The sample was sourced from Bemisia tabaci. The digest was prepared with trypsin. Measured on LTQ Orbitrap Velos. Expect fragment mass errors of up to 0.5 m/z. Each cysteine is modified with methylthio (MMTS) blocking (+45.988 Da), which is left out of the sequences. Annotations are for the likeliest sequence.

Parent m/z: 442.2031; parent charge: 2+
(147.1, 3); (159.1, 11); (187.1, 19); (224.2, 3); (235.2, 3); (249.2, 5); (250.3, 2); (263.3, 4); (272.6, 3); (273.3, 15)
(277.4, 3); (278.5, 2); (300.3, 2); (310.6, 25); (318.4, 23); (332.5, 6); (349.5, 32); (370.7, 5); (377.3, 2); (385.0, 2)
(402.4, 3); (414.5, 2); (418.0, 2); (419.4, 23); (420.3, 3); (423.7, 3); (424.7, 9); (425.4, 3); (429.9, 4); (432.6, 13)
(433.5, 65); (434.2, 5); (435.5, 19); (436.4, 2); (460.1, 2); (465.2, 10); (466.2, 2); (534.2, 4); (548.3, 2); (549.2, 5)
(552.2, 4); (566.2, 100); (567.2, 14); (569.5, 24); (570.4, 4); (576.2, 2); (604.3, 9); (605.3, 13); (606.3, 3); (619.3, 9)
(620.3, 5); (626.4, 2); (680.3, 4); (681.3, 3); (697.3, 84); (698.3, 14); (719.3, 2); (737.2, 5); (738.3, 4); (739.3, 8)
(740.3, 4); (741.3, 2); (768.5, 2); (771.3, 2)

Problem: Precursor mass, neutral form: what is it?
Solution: 882.392 Da, where the mass equals 2 times (m/z − 1.00728).

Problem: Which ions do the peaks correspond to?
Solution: 147.1 is y1 +K, 419.4 is y4 +SGQ, 566.2 is y5 +F, 697.3 is y6 +M, 349.5 is y6++, 768.5 is y7 +A, 187.1 is b2 +DA, 465.2 is b4 +MF, 552.2 is b5 +S, 737.2 is b7 +GQ, 548.3 is y5-H2O, 300.3 is b3-H2O, 534.2 is b5-H2O, 719.3 is b7-H2O, 159.1 is a2, 433.5 is precursor-H2O++, 420.3 is y4 iso1, 466.2 is b4 iso1, 567.2 is y5 iso1, 698.3 is y6 iso1

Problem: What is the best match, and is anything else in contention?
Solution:
1) DAMFSGQK (almost certain)